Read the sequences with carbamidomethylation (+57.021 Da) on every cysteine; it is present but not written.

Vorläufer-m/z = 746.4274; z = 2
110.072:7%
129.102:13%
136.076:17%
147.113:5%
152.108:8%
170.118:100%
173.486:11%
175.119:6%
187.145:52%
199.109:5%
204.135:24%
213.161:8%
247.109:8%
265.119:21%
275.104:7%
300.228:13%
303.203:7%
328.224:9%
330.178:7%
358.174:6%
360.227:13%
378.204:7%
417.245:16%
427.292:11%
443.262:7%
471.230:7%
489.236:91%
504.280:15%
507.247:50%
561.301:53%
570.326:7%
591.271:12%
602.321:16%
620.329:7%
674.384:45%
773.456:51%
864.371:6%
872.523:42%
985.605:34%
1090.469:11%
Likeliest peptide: EYK[hydroxyisobutyryl]LVVLGSGGVGK
Probability: 65%
Alternatives: EYK[hydroxyisobutyryl]LVVIGSGGVGK [25%]
The I/L forms fit the peaks equally well.
Ions assigned under the best match:
110.072:7% (?)
129.102:13% (y1-H2O)
136.076:17% (Y immonium)
147.113:5% (y1)
152.108:8% (?)
170.118:100% (?)
173.486:11% (?)
175.119:6% (?)
187.145:52% (?)
199.109:5% (?)
204.135:24% (y2)
213.161:8% (int(LV))
247.109:8% (?)
265.119:21% (a2)
275.104:7% (b2-H2O)
300.228:13% (int(K[hydroxyisobutyryl]L-CO))
303.203:7% (y3)
328.224:9% (int(K[hydroxyisobutyryl]L))
330.178:7% (?)
358.174:6% (?)
360.227:13% (y4)
378.204:7% (int(YK[hydroxyisobutyryl]))
417.245:16% (y5)
427.292:11% (int(K[hydroxyisobutyryl]LV))
443.262:7% (?)
471.230:7% (?)
489.236:91% (b3-H2O)
504.280:15% (y6)
507.247:50% (b3)
561.301:53% (y7)
570.326:7% (?)
591.271:12% (?)
602.321:16% (b4-H2O)
620.329:7% (b4)
674.384:45% (y8)
773.456:51% (y9)
864.371:6% (?)
872.523:42% (y10)
985.605:34% (y11)
1090.469:11% (?)

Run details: The origin of the sample is Mus musculus. For digestion, trypsin was used. MS2 spectra: HCD, acquired on Q Exactive Plus.